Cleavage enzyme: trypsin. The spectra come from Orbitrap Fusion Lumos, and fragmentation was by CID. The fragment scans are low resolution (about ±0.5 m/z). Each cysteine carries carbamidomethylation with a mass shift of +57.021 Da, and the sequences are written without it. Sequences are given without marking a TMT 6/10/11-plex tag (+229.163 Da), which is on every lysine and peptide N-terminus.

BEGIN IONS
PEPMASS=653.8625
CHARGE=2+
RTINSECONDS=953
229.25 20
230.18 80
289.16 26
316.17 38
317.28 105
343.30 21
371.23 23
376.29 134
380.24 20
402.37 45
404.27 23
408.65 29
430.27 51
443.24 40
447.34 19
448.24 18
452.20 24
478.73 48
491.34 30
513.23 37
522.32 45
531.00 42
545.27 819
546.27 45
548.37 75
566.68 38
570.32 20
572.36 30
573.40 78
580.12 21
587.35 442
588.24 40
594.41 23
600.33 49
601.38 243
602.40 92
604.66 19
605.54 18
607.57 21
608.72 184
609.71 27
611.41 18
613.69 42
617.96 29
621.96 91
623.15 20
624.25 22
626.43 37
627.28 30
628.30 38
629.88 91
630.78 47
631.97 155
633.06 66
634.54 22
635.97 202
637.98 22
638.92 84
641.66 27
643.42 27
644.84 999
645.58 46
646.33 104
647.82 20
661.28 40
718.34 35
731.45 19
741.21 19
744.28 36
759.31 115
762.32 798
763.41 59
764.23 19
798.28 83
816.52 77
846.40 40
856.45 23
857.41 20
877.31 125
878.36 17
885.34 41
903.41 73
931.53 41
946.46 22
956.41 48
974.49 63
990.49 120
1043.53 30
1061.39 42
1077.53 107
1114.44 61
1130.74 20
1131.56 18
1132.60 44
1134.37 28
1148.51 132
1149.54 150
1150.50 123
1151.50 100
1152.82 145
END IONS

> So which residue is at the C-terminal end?
It is arginine (R).

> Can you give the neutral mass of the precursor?
1305.710 Da, which is the difference m/z − 1.00728 multiplied by 2.

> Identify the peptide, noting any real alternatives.
SIDTLGSASAR (99%)

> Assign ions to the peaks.
a1+ at 289.16 | y3-NH3+ at 316.17 | b1+ at 317.28 | a2+ at 402.37 | y4+ at 404.27 | b2+ at 430.27 | y5+ at 491.34 | b3+ at 545.27 | b3+ isotope at 546.27 | y6+ at 548.37 | b4-H2O+ at 628.30 | p-H2O++ at 644.84 | b4+ at 646.33 | y7+ at 661.28 | y8-H2O+ at 744.28 | b5+ at 759.31 | y8+ at 762.32 | y8+ isotope at 763.41 | b6-H2O+ at 798.28 | b6+ at 816.52 | y9+ at 877.31 | y9+ isotope at 878.36 | b7+ at 903.41 | b8-H2O+ at 956.41 | b8+ at 974.49 | y10+ at 990.49 | b9-H2O+ at 1043.53 | b9+ at 1061.39 | b10+ at 1132.60

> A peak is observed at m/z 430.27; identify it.
m/z 430.27 = b2+; the first 2 residues (SI), charge 1+.

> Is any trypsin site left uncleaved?
Count: 0.

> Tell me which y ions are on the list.
y4, y5, y6, y7, y8, y9 and y10.

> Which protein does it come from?
Acyl-CoA dehydrogenase family member 11 (Acad11, Q80XL6), residues 693 to 703.